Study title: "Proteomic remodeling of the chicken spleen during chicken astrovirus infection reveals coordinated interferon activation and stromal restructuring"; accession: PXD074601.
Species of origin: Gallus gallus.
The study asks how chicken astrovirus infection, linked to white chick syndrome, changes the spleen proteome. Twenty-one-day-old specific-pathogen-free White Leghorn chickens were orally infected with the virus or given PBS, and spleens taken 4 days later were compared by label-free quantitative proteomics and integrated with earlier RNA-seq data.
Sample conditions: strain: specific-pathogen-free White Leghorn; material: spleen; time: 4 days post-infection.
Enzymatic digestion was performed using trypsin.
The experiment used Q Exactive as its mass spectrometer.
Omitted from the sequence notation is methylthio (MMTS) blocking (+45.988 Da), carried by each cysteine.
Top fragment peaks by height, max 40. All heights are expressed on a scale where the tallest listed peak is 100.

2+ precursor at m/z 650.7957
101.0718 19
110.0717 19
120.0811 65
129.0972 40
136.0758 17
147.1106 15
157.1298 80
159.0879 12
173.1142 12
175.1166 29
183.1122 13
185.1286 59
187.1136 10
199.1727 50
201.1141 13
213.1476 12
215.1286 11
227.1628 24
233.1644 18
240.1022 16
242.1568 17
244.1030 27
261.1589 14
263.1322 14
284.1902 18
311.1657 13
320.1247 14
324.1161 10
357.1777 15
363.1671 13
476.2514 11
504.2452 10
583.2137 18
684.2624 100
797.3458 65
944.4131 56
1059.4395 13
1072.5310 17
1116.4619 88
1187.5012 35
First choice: LAGDFITMQCR - secure
Modified residues: only the fixed ones
Monoisotopic mass: 1299.5774 Da
Precursor error: -0.4 ppm
Explained intensity: 58%
Bond coverage: 9 of 10
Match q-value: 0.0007
Protein match: Actin like 6A (ACTL6A, A0A8V0YYJ9)
Location: 189-199
Species: Gallus gallus
Measured neutral mass: 1299.577 Da
Order not fixed by the main ion series: M8-Q9
Peak identities: 175.1166 [y_1], 324.1161 [y_2], 583.2137 [y_4], 684.2624 [y_5], 797.3458 [y_6], 944.4131 [y_7], 1059.4395 [y_8], 1116.4619 [y_9], 1187.5012 [y_10], 185.1286 [b_2], 357.1777 [b_4], 504.2452 [b_5], 476.2514 [a_5], 233.1644 [int FI-CO], 261.1589 [int FI], 320.1247 [int GDF], 101.0718 [Imm-Q], 120.0811 [Imm-F]